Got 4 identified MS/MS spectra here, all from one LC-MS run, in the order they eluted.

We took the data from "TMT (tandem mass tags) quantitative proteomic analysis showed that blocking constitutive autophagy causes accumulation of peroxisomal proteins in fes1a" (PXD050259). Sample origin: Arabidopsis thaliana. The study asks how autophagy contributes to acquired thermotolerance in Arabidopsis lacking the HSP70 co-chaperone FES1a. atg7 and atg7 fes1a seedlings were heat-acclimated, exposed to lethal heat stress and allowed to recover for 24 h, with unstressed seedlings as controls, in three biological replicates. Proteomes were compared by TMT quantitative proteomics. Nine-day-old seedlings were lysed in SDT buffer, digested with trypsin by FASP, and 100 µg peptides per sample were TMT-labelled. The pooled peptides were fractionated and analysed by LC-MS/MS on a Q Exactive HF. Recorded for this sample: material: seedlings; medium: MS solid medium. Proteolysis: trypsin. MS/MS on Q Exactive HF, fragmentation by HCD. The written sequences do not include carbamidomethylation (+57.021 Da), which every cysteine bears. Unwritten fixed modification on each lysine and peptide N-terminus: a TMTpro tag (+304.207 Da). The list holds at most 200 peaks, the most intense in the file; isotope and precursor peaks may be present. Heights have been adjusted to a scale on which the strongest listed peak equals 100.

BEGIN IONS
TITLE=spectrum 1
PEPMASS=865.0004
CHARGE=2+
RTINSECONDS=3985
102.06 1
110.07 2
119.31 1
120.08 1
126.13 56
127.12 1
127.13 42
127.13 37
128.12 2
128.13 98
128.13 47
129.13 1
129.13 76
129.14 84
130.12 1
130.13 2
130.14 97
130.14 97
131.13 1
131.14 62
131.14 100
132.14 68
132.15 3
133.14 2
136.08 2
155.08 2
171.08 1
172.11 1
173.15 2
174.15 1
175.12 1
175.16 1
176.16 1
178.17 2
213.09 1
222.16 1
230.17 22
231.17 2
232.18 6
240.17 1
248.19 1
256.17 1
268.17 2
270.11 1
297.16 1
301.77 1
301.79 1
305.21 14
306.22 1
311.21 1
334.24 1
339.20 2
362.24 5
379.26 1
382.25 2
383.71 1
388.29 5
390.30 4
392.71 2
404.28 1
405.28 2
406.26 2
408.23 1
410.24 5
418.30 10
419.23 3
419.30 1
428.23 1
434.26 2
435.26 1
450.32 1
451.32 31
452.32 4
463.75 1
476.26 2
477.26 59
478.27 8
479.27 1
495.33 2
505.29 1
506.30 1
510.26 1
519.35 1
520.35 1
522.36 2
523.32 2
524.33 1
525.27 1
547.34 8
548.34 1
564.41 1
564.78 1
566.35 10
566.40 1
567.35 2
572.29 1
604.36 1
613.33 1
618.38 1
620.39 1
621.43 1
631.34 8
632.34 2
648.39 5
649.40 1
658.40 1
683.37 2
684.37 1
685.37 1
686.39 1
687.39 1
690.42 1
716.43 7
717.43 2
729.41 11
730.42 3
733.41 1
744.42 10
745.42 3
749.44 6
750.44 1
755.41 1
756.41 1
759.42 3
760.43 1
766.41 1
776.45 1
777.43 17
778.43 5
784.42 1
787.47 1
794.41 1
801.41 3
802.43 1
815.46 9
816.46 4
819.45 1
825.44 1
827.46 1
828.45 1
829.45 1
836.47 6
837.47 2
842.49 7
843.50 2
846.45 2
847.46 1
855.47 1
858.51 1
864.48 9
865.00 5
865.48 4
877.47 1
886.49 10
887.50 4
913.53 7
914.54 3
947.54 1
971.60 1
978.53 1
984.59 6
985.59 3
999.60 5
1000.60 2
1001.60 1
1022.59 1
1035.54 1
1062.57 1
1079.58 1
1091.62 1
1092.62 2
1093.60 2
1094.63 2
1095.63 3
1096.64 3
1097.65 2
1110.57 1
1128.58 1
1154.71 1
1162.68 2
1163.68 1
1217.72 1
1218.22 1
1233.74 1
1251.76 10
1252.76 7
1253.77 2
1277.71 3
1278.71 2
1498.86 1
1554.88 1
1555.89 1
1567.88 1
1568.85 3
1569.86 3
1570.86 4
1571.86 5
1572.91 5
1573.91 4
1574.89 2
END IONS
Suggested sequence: GDPGIAALYDK as its M+1 isotope, secure
PTMs: only the fixed ones
Elemental formula: C66[13C]14H128N14[15N]4O23
Bonds covered: 9 of 10
Observed mass: 1727.986 Da (M+1 peak)
Matched peaks: 126.13 = reporter | 127.12 = reporter | 127.13 = reporter | 127.13 = reporter | 128.12 = reporter | 128.13 = reporter | 128.13 = reporter | 129.13 = reporter | 129.13 = reporter | 129.14 = reporter | 130.13 = reporter | 130.14 = reporter | 130.14 = reporter | 131.13 = reporter | 131.14 = reporter | 131.14 = reporter | 132.14 = reporter | 132.15 = reporter | 133.14 = reporter | 136.08 = Imm-Y | 155.08 = PG internal | 213.09 = DP internal | 256.17 = IAA internal | 268.17 = PGI internal | 270.11 = DPG internal | 305.21 = intact tag | 306.22 = intact tag 13C | 334.24 = a1 | 339.20 = PGIA internal | 362.24 = b1 | 410.24 = PGIAA internal | 451.32 = y1 | 452.32 = y1 13C | 477.26 = b2 | 478.27 = b2 13C | 479.27 = b2 13C2 | 523.32 = PGIAAL internal | 524.33 = PGIAAL internal 13C | 566.35 = y2 | 567.35 = y2 13C | 613.33 = b4-H2O | 631.34 = b4 | 632.34 = b4 13C | 716.43 = a5 | 717.43 = a5 13C | 729.41 = y3 | 730.42 = y3 13C | 744.42 = b5 | 745.42 = b5 13C | 815.46 = b6 | 816.46 = b6 13C | 842.49 = y4 | 843.50 = y4 13C | 886.49 = b7 | 887.50 = b7 13C | 913.53 = y5 | 914.54 = y5 13C

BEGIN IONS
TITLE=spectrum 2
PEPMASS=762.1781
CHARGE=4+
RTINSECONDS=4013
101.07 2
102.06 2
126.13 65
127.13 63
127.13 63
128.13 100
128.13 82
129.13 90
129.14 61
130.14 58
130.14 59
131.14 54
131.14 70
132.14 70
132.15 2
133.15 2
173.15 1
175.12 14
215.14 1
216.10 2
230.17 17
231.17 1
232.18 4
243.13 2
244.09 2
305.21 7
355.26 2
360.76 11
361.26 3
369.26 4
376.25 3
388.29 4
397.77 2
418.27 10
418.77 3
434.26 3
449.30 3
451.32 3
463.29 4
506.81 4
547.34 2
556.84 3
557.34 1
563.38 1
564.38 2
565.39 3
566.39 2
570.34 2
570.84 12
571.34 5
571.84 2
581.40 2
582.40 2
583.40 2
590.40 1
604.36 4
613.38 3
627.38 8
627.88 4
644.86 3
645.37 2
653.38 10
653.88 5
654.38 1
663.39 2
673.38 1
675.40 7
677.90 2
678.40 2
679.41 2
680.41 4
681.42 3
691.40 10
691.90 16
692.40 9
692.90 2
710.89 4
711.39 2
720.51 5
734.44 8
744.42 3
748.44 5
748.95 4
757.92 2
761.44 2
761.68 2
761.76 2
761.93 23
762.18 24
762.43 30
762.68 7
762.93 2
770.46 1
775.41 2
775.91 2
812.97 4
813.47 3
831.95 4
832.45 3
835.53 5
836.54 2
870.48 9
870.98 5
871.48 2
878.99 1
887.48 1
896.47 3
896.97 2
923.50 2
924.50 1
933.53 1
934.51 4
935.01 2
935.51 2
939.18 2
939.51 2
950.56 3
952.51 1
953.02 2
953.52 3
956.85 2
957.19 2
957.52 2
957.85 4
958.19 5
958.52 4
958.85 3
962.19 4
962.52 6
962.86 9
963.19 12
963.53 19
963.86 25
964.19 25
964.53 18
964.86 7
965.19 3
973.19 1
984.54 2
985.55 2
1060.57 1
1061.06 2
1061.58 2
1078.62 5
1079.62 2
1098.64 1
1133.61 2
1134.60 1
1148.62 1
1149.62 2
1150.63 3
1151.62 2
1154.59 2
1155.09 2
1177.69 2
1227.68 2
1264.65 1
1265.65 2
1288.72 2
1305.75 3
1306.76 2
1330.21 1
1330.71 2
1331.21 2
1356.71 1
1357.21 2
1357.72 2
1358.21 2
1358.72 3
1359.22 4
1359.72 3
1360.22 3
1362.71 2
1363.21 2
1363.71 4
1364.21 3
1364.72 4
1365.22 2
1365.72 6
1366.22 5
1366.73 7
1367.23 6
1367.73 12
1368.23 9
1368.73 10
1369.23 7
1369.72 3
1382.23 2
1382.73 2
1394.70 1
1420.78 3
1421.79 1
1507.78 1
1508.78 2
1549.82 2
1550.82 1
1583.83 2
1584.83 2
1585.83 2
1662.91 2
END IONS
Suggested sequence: KGMSQLELEDQVQDDLKR as its M+1 isotope, secure
PTMs: only the fixed ones
Elemental formula: C112[13C]21H225N29[15N]6O42S
Bonds covered: 16 of 17
Observed mass: 3044.683 Da (M+1 peak)
Matched peaks: 101.07 = Imm-Q | 102.06 = Imm-E | 126.13 = reporter | 127.13 = reporter | 127.13 = reporter | 128.13 = reporter | 128.13 = reporter | 129.13 = reporter | 129.14 = reporter | 130.14 = reporter | 130.14 = reporter | 131.14 = reporter | 131.14 = reporter | 132.14 = reporter | 132.15 = reporter | 133.15 = reporter | 175.12 = y1 | 215.14 = LE-CO internal | 216.10 = SQ internal | 243.13 = LE internal | 244.09 = DQ internal | 305.21 = intact tag | 360.76 = y3(2+) | 361.26 = y3(2+) 13C | 369.26 = b1(2+) | 397.77 = b2(2+) | 418.27 = y4(2+) | 418.77 = y4(2+) 13C | 463.29 = b3(2+) | 506.81 = b4(2+) | 570.84 = b5(2+) | 571.34 = b5(2+) 13C | 571.84 = b5(2+) 13C2 | 590.40 = y2-NH3 | 627.38 = b6(2+) | 627.88 = b6(2+) 13C | 644.86 = y8-NH3(2+) | 645.37 = y8-NH3(2+) 13C | 653.38 = y8(2+) | 653.88 = y8(2+) 13C | 654.38 = y8(2+) 13C2 | 691.90 = b7(2+) | 692.40 = b7(2+) 13C | 692.90 = b7(2+) 13C2 | 710.89 = y9(2+) | 711.39 = y9(2+) 13C | 720.51 = y3 | 748.44 = b8(2+) | 748.95 = b8(2+) 13C | 761.93 = prec(4+) | 762.18 = prec(4+) 13C | 762.43 = prec(4+) 13C2 | 762.68 = prec(4+) 13C3 | 775.41 = y10(2+) | 775.91 = y10(2+) 13C | 812.97 = b9(2+) | 813.47 = b9(2+) 13C | 831.95 = y11(2+) | 832.45 = y11(2+) 13C | 835.53 = y4 | 836.54 = y4 13C | 870.48 = b10(2+) | 870.98 = b10(2+) 13C | 871.48 = b10(2+) 13C2 | 887.48 = y12-H2O(2+) | 896.47 = y12(2+) | 896.97 = y12(2+) 13C | 933.53 = y5-NH3 | 934.51 = b11(2+) | 935.01 = b11(2+) 13C | 935.51 = b11(2+) 13C2 | 950.56 = y5 | 953.02 = y13(2+) | 953.52 = y13(2+) 13C | 1060.57 = y15(2+) | 1061.06 = y15(2+) 13C | 1061.58 = y6-NH3 | 1078.62 = y6 | 1079.62 = y6 13C | 1154.59 = y17(2+) | 1155.09 = y17(2+) 13C | 1177.69 = y7 | 1288.72 = y8-NH3 | 1305.75 = y8 | 1306.76 = y8 13C | 1420.78 = y9 | 1421.79 = y9 13C | 1549.82 = y10 | 1550.82 = y10 13C | 1662.91 = y11

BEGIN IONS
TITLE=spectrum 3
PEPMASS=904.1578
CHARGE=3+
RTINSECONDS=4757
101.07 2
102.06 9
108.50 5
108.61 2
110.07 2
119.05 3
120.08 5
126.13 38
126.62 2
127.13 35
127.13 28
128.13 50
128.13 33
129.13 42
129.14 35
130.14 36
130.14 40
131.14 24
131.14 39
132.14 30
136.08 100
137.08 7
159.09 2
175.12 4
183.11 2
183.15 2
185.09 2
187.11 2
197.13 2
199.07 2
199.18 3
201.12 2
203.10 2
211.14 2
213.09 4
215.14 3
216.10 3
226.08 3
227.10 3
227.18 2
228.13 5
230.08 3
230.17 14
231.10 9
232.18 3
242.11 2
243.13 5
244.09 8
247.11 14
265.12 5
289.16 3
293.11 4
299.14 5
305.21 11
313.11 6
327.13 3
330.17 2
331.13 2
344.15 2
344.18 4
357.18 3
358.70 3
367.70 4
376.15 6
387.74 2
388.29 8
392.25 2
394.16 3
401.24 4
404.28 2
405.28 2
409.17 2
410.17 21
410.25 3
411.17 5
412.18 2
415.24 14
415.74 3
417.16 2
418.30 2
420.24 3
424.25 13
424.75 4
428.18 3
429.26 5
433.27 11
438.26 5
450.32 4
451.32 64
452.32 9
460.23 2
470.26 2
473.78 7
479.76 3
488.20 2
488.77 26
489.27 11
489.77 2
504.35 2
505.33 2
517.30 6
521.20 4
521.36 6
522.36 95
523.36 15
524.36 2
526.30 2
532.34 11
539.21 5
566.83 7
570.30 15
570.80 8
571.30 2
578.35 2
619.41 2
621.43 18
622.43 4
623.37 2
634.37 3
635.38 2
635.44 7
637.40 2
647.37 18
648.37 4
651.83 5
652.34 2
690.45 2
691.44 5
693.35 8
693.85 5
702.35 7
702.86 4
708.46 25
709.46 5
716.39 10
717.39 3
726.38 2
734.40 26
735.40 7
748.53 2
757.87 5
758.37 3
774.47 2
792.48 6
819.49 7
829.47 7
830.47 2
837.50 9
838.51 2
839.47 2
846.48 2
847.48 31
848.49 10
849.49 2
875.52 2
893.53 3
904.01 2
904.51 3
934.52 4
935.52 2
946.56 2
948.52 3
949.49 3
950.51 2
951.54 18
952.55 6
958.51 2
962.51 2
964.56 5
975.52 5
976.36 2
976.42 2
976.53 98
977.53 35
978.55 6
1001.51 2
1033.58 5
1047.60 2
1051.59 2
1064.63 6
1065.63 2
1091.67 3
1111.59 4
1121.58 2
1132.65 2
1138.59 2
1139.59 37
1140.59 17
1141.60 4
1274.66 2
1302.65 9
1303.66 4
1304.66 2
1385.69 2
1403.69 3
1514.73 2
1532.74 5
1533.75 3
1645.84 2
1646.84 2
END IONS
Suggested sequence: QVDSIEYYTELINESVAK as its M+1 isotope, secure
PTMs: only the fixed ones
Elemental formula: C109[13C]14H195N23[15N]4O40
Bonds covered: 17 of 17
Observed mass: 2709.452 Da (M+1 peak)
Matched peaks: 101.07 = Imm-Q | 102.06 = Imm-E | 126.13 = reporter | 127.13 = reporter | 127.13 = reporter | 128.13 = reporter | 128.13 = reporter | 129.13 = reporter | 129.14 = reporter | 130.14 = reporter | 130.14 = reporter | 131.14 = reporter | 131.14 = reporter | 132.14 = reporter | 136.08 = Imm-Y | 137.08 = Imm-Y 13C | 183.11 = SI-H2O internal | 187.11 = SV internal | 199.18 = LI-CO internal | 201.12 = SI internal | 203.10 = TE-CO internal | 213.09 = TE-H2O internal | 215.14 = IE-CO internal | 216.10 = NE-CO internal | 226.08 = NE-H2O internal | 227.18 = LI internal | 228.13 = IN internal | 231.10 = TE internal | 243.13 = IE internal | 244.09 = NE internal | 247.11 = YT-H2O internal | 265.12 = YT internal | 293.11 = EY internal | 299.14 = YY-CO internal | 305.21 = intact tag | 313.11 = NES-H2O internal | 327.13 = YY internal | 330.17 = SIE internal | 331.13 = NES internal | 344.18 = TEL internal | 357.18 = INE internal | 376.15 = YTE-H2O internal | 394.16 = YTE internal | 405.28 = a1 | 410.17 = YYT-H2O internal | 410.25 = y5-H2O(2+) | 411.17 = YYT-H2O internal 13C | 428.18 = YYT internal | 433.27 = b1 | 451.32 = y1 | 452.32 = y1 13C | 470.26 = ELIN internal | 504.35 = a2 | 505.33 = y2-NH3 | 522.36 = y2 | 523.36 = y2 13C | 524.36 = y2 13C2 | 532.34 = b2 | 621.43 = y3 | 622.43 = y3 13C | 647.37 = b3 | 648.37 = b3 13C | 690.45 = y4-H2O | 691.44 = y4-NH3 | 708.46 = y4 | 709.46 = y4 13C | 716.39 = b4-H2O | 717.39 = b4-H2O 13C | 734.40 = b4 | 735.40 = b4 13C | 819.49 = y5-H2O | 829.47 = b5-H2O | 830.47 = b5-H2O 13C | 837.50 = y5 | 847.48 = b5 | 848.49 = b5 13C | 849.49 = b5 13C2 | 934.52 = y6-NH3 | 935.52 = y6-NH3 13C | 951.54 = y6 | 952.55 = y6 13C | 958.51 = b6-H2O | 976.53 = b6 | 977.53 = b6 13C | 1047.60 = y7-NH3 | 1064.63 = y7 | 1065.63 = y7 13C | 1111.59 = a7 | 1121.58 = b7-H2O | 1139.59 = b7 | 1140.59 = b7 13C | 1141.60 = b7 13C2 | 1274.66 = a8 | 1302.65 = b8 | 1303.66 = b8 13C | 1304.66 = b8 13C2 | 1385.69 = b9-H2O | 1403.69 = b9 | 1514.73 = b10-H2O | 1532.74 = b10 | 1533.75 = b10 13C | 1645.84 = b11 | 1646.84 = b11 13C

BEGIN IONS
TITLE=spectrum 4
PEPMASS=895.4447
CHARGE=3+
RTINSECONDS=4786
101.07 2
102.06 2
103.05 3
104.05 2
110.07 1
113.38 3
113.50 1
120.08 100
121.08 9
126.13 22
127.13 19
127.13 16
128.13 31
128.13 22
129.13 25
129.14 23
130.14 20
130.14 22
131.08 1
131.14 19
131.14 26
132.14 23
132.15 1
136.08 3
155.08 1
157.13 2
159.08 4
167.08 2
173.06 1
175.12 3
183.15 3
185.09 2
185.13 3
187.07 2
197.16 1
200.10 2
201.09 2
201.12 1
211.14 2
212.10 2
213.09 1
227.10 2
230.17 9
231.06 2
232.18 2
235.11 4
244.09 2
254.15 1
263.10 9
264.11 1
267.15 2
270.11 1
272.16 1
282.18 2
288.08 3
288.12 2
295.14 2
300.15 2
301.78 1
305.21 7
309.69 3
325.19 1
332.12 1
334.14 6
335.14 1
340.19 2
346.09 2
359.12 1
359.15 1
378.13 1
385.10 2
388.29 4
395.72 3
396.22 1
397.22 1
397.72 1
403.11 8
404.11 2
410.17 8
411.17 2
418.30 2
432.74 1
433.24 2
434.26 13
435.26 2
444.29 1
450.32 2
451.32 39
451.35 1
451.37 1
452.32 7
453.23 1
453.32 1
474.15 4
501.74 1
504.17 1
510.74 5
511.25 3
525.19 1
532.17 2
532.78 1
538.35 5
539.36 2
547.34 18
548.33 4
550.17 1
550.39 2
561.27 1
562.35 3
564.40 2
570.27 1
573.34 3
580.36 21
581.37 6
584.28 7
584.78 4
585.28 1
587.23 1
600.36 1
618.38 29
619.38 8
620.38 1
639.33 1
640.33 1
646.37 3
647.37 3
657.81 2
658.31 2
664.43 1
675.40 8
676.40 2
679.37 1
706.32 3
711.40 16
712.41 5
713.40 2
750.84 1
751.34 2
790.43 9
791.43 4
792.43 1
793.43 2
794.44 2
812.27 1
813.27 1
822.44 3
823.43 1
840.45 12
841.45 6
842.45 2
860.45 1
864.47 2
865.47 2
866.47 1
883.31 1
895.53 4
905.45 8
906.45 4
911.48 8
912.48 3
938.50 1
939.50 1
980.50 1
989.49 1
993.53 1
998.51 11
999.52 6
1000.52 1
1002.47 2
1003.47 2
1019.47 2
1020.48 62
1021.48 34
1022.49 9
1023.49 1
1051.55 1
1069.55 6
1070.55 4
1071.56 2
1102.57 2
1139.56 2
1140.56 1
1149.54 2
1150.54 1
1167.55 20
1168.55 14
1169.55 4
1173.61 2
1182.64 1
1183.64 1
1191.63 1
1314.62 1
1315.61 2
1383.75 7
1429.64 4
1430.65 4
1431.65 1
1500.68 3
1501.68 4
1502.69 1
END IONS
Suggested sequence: ELAGDDDFFDALASAEMEK as its M+2 isotope, secure
PTMs: only the fixed ones
Elemental formula: C105[13C]14H182N22[15N]4O41S
Bonds covered: 18 of 18
Observed mass: 2683.312 Da (M+2 peak)
Matched peaks: 102.06 = Imm-E | 104.05 = Imm-M | 120.08 = Imm-F | 121.08 = Imm-F 13C | 126.13 = reporter | 127.13 = reporter | 127.13 = reporter | 128.13 = reporter | 128.13 = reporter | 129.13 = reporter | 129.14 = reporter | 130.14 = reporter | 130.14 = reporter | 131.08 = AS-CO internal | 131.14 = reporter | 131.14 = reporter | 132.14 = reporter | 132.15 = reporter | 157.13 = LA-CO internal | 159.08 = AS internal | 173.06 = GD internal | 185.13 = LA internal | 187.07 = DA internal | 201.09 = AE internal | 231.06 = DD internal | 235.11 = DF-CO internal | 244.09 = AGD internal | 254.15 = LAS-H2O internal | 263.10 = DF internal | 264.11 = DF internal 13C | 267.15 = FF-CO internal | 270.11 = SAE-H2O internal | 272.16 = LAS internal | 288.08 = GDD internal | 288.12 = SAE internal | 295.14 = FF internal | 300.15 = DAL internal | 305.21 = intact tag | 334.14 = FDA internal | 335.14 = FDA internal 13C | 346.09 = DDD internal | 359.12 = AGDD internal | 359.15 = ASAE internal | 378.13 = DDF internal | 403.11 = GDDD internal | 404.11 = GDDD internal 13C | 410.17 = DFF internal | 411.17 = DFF internal 13C | 434.26 = b1 | 435.26 = b1 13C | 451.32 = y1 | 452.32 = y1 13C | 547.34 = b2 | 562.35 = y2-H2O | 580.36 = y2 | 581.37 = y2 13C | 600.36 = b3-H2O | 618.38 = b3 | 619.38 = b3 13C | 675.40 = b4 | 676.40 = b4 13C | 711.40 = y3 | 712.41 = y3 13C | 713.40 = y3 13C2 | 790.43 = b5 | 791.43 = b5 13C | 822.44 = y4-H2O | 840.45 = y4 | 841.45 = y4 13C | 842.45 = y4 13C2 | 905.45 = b6 | 906.45 = b6 13C | 911.48 = y5 | 912.48 = y5 13C | 980.50 = y6-H2O | 998.51 = y6 | 999.52 = y6 13C | 1000.52 = y6 13C2 | 1002.47 = b7-H2O | 1003.47 = b7-H2O 13C | 1020.48 = b7 | 1021.48 = b7 13C | 1022.49 = b7 13C2 | 1023.49 = b7 13C3 | 1051.55 = y7-H2O | 1069.55 = y7 | 1070.55 = y7 13C | 1071.56 = y7 13C2 | 1139.56 = a8 | 1140.56 = a8 13C | 1149.54 = b8-H2O | 1150.54 = b8-H2O 13C | 1167.55 = b8 | 1168.55 = b8 13C | 1169.55 = b8 13C2 | 1182.64 = y8 | 1183.64 = y8 13C | 1314.62 = b9 | 1429.64 = b10 | 1430.65 = b10 13C | 1431.65 = b10 13C2 | 1500.68 = b11 | 1501.68 = b11 13C | 1502.69 = b11 13C2